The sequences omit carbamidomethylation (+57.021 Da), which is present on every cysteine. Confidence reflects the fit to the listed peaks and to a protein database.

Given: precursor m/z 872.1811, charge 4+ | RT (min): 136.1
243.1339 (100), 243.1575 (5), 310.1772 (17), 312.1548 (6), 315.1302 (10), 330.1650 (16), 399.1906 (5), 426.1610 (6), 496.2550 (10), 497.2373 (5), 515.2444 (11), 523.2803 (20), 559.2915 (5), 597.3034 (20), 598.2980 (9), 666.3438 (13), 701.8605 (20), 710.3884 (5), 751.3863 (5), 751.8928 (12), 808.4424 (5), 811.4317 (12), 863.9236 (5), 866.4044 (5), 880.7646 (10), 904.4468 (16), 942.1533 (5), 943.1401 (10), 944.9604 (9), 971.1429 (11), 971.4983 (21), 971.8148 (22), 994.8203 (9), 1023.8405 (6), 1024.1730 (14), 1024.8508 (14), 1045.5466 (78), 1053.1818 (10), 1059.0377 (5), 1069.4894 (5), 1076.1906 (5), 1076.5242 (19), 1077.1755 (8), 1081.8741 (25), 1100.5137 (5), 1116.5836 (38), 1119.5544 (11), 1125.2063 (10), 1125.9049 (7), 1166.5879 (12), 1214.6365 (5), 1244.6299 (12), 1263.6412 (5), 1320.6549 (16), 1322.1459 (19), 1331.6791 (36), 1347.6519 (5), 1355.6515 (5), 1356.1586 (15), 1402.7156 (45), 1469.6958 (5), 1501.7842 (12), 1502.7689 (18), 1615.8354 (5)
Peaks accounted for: b2 (243.1339); y2 (310.1772); b3-18 (312.1548); b3 (330.1650); b4-18 (399.1906); y3 (496.2550); y8^2+ (523.2803); y4 (597.3034); y11^2+ (666.3438); y12^2+ (701.8605); y5 (710.3884); y13^2+ (751.3863); y6 (811.4317); y23^3+ (880.7646); y24^3+ (904.4468); y25^3+ (942.1533); y16^2+ (944.9604); y26^3+ (971.1429); y27^3+ (994.8203); y28^3+ (1023.8405); y28^3+ iso1 (1024.1730); y8 (1045.5466); y18^2+ (1059.0377); b21-17^2+ (1069.4894); y30^3+ (1081.8741); y9 (1116.5836); y10 (1244.6299); y23^2+ (1320.6549); y11 (1331.6791); y24-17^2+ (1347.6519); y24^2+ (1356.1586); y12 (1402.7156); y13 (1501.7842)
Putative IDs:
1) IESSSASLAN[Deamidated]GHTLDLNCLVASQAPHTITWYK (probable, 85%)
2) IESSSASLANGHTLDLN[Deamidated]CLVASQAPHTITWYK (outside chance, 15%)
Modified residues: deamidation on N10; Precursor error: +0.6 ppm; Bonds covered: 21 of 31; Protein: Basement membrane-specific heparan sulfate proteoglycan core protein (HSPG2, P98160); Species: Homo sapiens; Order taken from the database: I1-E2, N10-L14, D15-L16, N17-L19, P25-H26, Y31-K32

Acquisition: Origin (species): Homo sapiens. Recorded for this sample: strain: OVCAR433; material: exosomes from cell culture; health: epithelial ovarian cancer; method: Q Exactive LC-MS/MS. The peptides result from digestion with trypsin. Peptide fragmentation: HCD.